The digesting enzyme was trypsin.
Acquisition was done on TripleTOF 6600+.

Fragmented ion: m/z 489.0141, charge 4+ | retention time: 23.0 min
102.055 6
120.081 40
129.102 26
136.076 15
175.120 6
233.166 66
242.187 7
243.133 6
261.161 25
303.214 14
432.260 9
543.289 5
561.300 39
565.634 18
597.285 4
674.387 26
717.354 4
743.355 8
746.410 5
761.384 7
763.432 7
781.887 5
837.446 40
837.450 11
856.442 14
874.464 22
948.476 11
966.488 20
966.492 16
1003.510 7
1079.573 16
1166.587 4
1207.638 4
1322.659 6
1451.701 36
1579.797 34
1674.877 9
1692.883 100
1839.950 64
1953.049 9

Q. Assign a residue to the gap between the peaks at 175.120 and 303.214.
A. Difference 128.094, in line with lysine (K) (residue mass 128.095).

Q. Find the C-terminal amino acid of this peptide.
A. R, arginine.

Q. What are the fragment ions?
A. 175.120: y1; 303.214: y2; 432.260: y3; 561.300: y4; 674.387: y5; 837.446: y6; 966.488: y7; 1079.573: y8; 1207.638: y9; 1322.659: y10; 1451.701: y11; 1579.797: y12; 1692.883: y13; 1839.950: y14; 261.161: b2; 746.410: b6; 874.464: b7; 543.289: y4-H2O; 948.476: y7-H2O; 717.354: y11-H2O²⁺; 781.887: y12-NH3²⁺; 1674.877: y13-H2O; 233.166: a2; 242.187: LK internal; 243.133: LE internal; 102.055: imm E; 120.081: imm F; 136.076: imm Y

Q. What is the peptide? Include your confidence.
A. LFLKEDQLEYLEEKR, almost certain

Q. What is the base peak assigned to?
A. m/z 1692.883 = y13; the last 13 residues (LKEDQLEYLEEKR), charge 1+.

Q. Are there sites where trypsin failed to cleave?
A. The number of missed sites is 2: after K4 and K14.